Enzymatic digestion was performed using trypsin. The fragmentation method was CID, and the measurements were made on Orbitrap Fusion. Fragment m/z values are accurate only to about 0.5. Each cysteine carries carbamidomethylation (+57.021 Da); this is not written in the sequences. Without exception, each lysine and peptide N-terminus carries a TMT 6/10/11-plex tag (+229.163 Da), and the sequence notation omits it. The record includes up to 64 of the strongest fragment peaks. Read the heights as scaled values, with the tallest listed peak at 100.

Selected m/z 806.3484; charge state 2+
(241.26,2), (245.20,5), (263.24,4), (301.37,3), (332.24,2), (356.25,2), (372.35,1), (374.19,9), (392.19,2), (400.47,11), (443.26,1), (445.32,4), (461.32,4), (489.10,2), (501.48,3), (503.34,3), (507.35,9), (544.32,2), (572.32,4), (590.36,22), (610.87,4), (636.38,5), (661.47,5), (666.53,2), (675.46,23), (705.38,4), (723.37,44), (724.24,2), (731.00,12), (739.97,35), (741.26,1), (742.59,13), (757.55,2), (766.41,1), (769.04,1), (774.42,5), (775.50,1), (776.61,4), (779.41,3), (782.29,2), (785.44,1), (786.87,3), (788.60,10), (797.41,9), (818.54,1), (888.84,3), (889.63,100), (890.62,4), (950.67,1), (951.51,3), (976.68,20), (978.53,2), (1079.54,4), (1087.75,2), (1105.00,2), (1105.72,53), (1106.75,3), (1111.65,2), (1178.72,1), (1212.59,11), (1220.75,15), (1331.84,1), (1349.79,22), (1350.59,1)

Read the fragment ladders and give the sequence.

The precursor has m/z 806.3484 and charge 2+, which gives a neutral mass of 1610.682 Da.

y ladder from the C-terminus, baseline water + proton = 19.018:
y2 263.24: +244.22 = perhaps D + E, or F + P, or L/I + M, or M(+15.99) + P (order unknown)
y3 392.19: +128.95 = E
y4 507.35: +115.16 = D
y5 636.38: +129.03 = E
y6 723.37: +86.99 = S
y8 951.51: +228.14 = perhaps D + L/I, or E + V, or M + P, or N + N (order unknown)
y9 1111.65: +160.14 = C(+57.02)
y10 1212.59: +100.94 = T
From the final y ion to the full peptide (MH+): 399.10 = perhaps A + V, or G + L/I, after taking off the terminal +229.16 (order unknown)

With a proton (1.007) as the starting point, the b ladder from the N-terminus reads:
b1 301.37: +300.36 = A with the terminal +229.16
b2 400.47: +99.10 = V
b3 501.48: +101.01 = T
b4 661.47: +159.99 = C(+57.02)
b5 776.61: +115.14 = D
b6 889.63: +113.02 = L/I
b7 976.68: +87.05 = S
b8 1105.72: +129.04 = E
b9 1220.75: +115.03 = D
b10 1349.79: +129.04 = E
How far from the last b ion to MH+ minus water? 243.89 = perhaps D + E, or F + P, or L/I + M, or M(+15.99) + P (order unknown)

What the steps support is AVTCDLSEDE<gap 244.22>; they leave the rest open. I and L are not distinguished.

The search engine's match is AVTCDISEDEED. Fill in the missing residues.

- ED: calculated 244.070, observed 244.22
Its calculated mass is 1610.682 Da, and the precursor gives 1610.682.

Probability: 99%
Annotated peaks:
mz,ion
245.20,y2-18
263.24,y2
301.37,b1
374.19,y3-18
392.19,y3
400.47,b2
501.48,b3
507.35,y4
636.38,y5
661.47,b4
705.38,y6-18
723.37,y6
724.24,y6 iso1
776.61,b5
797.41,precursor-18^2+
889.63,b6
890.62,b6 iso1
951.51,y8
976.68,b7
1105.72,b8
1106.75,b8 iso1
1111.65,y9
1212.59,y10
1220.75,b9
1349.79,b10